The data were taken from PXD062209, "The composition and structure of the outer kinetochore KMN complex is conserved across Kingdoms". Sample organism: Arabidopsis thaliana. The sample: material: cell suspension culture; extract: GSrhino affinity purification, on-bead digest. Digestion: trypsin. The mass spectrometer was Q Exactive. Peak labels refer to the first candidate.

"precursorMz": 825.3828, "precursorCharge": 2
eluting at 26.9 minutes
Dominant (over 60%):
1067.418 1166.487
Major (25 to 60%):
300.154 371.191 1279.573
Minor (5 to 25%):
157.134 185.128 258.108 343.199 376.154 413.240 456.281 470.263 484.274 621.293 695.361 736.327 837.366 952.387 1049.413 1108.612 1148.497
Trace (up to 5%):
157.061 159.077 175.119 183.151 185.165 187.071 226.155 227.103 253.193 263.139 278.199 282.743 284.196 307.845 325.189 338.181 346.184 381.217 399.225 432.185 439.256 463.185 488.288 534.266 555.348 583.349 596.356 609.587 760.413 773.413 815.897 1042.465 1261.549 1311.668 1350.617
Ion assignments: 175.119: y1 +R; 346.184: y3 +GN; 534.266: y5 +ST; 621.293: y6 +S; 736.327: y7 +D; 837.366: y8 +T; 952.387: y9 +D; 1067.418: y10 +D; 1166.487: y11 +V; 1279.573: y12 +I; 1350.617: y13 +A; 185.128: b2 +LA; 300.154: b3 +D; 371.191: b4 +A; 484.274: b5 +I; 583.349: b6 +V; 1049.413: y10-H2O; 1148.497: y11-H2O; 1261.549: y12-H2O; 157.134: a2; 343.199: a4; 456.281: a5; 555.348: a6; 159.077: TG internal; 187.071: AD internal; 258.108: ADA internal; 284.196: AIV internal; 399.225: DAIV internal
First choice: LADAIVDDTDSSTGNR
Probability: 99%
PTMs: none
Chemical formula: C65H108N20O30
Calculated monoisotopic mass: 1648.7540 Da
Share of listed intensity explained: 83%
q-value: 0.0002
Neutral mass: 1648.751 Da
Residues whose order the peaks leave open: L1-A2, S12-T13, G14-N15